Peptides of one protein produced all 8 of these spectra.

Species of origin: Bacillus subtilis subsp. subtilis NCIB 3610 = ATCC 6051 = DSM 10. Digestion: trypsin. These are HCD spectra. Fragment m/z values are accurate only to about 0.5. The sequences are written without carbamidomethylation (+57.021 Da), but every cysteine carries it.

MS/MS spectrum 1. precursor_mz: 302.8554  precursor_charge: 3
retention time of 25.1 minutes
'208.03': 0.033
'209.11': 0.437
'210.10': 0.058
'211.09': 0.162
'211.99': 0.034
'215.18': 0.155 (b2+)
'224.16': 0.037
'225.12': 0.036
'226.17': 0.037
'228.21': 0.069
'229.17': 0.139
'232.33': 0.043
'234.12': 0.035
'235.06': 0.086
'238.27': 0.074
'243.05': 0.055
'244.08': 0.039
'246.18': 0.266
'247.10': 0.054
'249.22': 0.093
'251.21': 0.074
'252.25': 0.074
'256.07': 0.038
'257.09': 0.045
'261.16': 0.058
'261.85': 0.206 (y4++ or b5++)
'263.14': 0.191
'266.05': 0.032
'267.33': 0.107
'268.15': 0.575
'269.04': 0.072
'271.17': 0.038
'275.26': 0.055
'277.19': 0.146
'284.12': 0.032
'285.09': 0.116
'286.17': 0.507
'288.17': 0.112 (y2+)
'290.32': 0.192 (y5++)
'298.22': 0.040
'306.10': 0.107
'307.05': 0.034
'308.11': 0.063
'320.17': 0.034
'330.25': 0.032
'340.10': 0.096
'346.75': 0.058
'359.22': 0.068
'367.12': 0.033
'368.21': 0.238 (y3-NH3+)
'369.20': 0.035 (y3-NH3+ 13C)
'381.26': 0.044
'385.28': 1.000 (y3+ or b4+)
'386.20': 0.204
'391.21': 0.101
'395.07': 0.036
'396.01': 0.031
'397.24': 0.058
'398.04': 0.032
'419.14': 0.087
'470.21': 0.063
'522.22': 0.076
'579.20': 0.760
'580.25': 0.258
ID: ITIGHPIR
P(correct): 99%

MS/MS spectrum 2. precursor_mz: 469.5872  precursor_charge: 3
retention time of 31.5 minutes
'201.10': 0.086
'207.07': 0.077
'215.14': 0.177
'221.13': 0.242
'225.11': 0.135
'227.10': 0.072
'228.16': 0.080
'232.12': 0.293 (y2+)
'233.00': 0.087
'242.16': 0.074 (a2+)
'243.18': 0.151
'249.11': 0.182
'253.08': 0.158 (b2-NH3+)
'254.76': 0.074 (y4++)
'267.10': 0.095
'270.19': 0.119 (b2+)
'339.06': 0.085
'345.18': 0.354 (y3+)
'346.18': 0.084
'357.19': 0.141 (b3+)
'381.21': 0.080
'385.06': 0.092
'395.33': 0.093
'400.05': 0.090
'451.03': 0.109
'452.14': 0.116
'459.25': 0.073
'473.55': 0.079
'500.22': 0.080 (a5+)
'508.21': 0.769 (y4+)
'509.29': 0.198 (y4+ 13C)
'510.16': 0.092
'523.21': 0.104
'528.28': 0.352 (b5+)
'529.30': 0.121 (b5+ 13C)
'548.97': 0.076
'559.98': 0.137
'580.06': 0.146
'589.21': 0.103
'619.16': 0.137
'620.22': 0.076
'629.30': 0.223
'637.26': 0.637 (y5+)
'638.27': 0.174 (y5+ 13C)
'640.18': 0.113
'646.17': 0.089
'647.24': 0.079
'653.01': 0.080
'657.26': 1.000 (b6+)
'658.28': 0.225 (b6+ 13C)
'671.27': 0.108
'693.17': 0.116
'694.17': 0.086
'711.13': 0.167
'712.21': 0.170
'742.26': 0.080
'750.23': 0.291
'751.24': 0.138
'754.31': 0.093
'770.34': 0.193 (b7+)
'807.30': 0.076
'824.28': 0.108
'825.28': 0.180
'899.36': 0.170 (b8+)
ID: RLSNGELEYLGR
P(correct): 99%

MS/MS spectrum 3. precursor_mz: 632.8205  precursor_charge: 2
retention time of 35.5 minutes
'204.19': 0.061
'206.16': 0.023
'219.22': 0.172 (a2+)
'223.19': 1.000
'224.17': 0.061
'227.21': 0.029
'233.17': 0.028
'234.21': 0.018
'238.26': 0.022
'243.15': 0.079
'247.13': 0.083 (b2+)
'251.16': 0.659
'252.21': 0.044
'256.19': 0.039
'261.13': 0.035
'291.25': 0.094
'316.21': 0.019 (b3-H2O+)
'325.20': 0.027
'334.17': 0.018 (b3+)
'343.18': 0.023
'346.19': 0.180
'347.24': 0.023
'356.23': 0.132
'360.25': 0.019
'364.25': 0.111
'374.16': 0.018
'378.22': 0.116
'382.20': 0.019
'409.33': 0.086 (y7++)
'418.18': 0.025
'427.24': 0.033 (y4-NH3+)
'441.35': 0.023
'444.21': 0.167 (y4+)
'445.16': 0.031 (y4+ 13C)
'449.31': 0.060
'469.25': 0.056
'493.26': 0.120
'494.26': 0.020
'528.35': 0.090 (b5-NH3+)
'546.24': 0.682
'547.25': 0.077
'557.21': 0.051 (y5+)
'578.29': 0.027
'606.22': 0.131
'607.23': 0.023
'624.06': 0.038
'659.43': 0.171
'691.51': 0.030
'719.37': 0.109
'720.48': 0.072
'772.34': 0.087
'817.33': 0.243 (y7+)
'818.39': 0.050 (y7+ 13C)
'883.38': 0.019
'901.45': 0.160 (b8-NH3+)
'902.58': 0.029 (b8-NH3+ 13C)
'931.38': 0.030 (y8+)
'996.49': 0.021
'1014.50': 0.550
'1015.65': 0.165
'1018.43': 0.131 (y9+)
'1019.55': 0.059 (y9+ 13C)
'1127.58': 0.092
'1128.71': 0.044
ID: FVSNPYLPGDR
P(correct): 99%

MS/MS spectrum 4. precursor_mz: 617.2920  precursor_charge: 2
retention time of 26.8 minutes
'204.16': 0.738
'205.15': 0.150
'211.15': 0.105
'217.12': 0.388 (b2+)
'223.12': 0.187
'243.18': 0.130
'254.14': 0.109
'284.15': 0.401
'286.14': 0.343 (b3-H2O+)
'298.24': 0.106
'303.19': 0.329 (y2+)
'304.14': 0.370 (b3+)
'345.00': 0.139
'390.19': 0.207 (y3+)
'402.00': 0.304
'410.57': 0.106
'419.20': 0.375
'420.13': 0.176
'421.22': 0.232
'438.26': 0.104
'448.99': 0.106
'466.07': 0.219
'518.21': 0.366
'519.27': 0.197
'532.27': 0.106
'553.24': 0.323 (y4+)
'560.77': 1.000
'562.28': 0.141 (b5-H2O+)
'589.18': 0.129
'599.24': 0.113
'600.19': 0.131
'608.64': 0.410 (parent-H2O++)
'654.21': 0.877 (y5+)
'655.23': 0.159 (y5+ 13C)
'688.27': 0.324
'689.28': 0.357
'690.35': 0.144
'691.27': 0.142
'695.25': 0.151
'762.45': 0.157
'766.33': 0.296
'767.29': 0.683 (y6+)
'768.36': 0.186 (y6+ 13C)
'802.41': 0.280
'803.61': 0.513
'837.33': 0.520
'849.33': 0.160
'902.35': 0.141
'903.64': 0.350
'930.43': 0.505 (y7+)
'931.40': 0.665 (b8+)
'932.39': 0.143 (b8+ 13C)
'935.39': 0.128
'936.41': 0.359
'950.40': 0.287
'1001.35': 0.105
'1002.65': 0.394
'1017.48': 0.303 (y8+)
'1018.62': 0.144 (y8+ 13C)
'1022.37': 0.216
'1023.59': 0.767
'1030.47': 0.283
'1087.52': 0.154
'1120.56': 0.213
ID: TDSYLTYSQR
P(correct): 99%

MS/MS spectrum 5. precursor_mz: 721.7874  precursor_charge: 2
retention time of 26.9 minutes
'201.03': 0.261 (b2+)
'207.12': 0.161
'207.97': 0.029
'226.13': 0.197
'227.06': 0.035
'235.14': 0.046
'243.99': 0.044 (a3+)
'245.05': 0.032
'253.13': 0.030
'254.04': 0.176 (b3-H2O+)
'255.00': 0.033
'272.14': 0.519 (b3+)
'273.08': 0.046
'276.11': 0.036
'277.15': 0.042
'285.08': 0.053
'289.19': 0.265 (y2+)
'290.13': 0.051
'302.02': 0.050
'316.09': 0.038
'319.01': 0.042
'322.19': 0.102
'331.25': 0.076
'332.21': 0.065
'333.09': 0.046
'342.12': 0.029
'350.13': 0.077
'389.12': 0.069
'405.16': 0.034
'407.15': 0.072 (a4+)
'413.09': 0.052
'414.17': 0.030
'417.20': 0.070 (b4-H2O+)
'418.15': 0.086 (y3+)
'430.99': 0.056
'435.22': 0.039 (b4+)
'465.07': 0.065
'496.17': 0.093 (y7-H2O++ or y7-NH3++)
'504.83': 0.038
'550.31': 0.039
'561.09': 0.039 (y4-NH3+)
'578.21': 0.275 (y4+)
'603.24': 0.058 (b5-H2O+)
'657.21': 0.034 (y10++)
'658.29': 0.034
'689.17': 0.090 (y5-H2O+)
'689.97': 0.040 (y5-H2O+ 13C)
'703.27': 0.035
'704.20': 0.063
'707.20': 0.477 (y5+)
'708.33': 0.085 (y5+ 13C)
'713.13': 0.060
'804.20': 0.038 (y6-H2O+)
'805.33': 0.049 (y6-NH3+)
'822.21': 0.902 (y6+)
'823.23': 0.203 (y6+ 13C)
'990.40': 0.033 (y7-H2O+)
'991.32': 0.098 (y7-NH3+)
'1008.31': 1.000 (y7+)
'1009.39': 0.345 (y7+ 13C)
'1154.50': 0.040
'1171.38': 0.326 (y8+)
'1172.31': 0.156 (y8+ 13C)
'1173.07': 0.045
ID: EAAYWDECENR
P(correct): 99%

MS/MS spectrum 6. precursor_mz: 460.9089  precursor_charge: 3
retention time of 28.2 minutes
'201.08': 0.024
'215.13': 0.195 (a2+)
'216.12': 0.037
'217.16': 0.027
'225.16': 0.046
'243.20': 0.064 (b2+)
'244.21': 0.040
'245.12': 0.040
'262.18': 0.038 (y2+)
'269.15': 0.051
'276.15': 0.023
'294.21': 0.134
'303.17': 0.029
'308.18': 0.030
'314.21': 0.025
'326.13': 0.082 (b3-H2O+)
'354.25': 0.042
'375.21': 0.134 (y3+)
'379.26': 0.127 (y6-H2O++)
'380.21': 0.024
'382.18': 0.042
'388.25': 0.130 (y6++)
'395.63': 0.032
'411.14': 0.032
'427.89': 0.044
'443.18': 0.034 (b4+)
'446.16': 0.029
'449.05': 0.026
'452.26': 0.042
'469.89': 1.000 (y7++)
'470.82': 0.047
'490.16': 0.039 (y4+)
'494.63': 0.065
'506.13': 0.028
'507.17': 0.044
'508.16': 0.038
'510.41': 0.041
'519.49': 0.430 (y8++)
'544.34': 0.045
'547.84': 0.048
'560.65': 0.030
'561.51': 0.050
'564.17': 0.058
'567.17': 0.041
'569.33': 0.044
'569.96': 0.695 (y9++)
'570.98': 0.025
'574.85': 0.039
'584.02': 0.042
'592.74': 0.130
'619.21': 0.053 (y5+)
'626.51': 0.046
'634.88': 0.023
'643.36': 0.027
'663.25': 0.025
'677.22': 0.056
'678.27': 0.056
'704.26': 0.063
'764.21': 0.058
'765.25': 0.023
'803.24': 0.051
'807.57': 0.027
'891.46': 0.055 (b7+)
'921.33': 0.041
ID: ELTVYREDISR
P(correct): 99%

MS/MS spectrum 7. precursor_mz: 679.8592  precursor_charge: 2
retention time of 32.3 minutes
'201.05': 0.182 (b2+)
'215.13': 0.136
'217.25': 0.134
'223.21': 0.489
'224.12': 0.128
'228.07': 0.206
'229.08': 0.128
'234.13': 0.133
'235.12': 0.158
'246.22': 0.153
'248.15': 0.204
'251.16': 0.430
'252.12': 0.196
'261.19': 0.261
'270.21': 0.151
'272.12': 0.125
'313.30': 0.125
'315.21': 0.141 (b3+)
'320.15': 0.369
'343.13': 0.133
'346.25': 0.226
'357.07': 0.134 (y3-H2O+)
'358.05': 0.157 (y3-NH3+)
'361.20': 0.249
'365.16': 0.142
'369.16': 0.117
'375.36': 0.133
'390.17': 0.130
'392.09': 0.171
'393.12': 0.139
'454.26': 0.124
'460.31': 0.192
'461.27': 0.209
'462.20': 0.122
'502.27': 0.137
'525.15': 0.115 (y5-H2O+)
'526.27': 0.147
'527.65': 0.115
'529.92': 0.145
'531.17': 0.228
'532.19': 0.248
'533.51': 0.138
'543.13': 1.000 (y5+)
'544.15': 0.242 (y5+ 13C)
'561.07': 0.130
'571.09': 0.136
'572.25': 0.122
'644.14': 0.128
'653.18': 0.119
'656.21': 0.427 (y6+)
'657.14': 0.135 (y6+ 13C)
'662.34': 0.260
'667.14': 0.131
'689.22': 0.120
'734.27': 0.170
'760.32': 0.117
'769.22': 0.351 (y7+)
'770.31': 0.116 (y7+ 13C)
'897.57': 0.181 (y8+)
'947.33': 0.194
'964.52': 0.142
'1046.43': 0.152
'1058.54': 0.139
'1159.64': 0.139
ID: ISNM(ox)QLLPAAER
P(correct): 99%

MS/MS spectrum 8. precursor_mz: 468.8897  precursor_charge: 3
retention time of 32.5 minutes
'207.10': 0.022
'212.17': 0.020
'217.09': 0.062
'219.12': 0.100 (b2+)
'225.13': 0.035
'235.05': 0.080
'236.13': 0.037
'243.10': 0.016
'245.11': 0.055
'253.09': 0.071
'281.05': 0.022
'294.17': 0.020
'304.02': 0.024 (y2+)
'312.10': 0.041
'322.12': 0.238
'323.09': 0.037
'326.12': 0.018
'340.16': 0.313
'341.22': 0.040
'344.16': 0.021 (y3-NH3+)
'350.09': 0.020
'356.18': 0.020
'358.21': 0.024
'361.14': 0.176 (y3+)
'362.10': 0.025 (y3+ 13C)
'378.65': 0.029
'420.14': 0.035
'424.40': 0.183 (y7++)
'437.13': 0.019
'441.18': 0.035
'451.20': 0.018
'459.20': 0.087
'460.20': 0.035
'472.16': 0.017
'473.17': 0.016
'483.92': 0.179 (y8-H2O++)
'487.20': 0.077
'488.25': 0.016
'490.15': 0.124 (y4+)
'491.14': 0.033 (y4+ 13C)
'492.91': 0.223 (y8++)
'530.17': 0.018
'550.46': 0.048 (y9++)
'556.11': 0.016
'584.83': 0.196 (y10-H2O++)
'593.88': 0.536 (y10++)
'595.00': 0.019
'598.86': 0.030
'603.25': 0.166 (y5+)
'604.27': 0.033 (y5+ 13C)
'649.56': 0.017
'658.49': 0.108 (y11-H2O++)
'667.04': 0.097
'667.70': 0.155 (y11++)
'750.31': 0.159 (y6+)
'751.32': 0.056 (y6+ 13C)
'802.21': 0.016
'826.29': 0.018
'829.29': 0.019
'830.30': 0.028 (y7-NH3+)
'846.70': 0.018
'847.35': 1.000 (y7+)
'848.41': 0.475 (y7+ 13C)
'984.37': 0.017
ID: AFSDHPFLEGER
P(correct): 99%

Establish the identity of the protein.
Plipastatin synthase subunit B (ppsB, P39846).